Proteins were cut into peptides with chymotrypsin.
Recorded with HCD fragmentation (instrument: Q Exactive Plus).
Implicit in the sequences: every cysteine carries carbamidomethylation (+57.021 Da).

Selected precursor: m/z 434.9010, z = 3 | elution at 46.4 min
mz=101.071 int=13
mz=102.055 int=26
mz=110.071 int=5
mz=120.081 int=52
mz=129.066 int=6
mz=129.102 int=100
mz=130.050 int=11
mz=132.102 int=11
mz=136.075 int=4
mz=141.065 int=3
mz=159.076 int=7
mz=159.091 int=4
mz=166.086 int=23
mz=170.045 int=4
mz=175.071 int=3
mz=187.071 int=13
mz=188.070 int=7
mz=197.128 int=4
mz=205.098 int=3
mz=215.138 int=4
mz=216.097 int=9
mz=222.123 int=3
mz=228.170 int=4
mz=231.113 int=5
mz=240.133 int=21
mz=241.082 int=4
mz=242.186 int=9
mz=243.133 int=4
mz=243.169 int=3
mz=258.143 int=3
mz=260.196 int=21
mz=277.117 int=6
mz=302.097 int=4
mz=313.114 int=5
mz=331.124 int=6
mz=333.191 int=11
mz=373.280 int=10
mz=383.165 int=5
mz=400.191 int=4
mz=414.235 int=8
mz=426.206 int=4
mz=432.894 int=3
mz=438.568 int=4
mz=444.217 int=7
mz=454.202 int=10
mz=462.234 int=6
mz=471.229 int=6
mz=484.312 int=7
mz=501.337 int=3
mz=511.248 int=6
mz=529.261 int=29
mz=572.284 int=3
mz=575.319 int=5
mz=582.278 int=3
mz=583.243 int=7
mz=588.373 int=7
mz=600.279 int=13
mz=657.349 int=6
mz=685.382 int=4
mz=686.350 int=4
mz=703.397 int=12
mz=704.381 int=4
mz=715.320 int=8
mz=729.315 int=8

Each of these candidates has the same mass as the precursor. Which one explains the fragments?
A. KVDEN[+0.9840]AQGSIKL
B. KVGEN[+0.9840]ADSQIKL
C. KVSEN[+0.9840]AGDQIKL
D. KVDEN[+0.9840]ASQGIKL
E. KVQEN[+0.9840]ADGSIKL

Chosen: B (KVGEN[+0.9840]ADSQIKL). The b and y ion matches total 4 for A, 10 for B, 5 for C, 4 for D and 5 for E.

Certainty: near certain
Fragment assignments: y1 132.102; y2 260.196; y3 373.280; y4 501.337; y5 588.373; y6 703.397; b2 228.170; b4 414.235; b5 529.261; b7 715.320; y2-H2O 242.186; y2-NH3 243.169; y4-NH3 484.312; y6-H2O 685.382; b5-H2O 511.248; internal GEN[+0.9840] 302.097; internal DSQ-H2O 313.114; internal DSQ 331.124; Imm-Q 101.071; Imm-E 102.055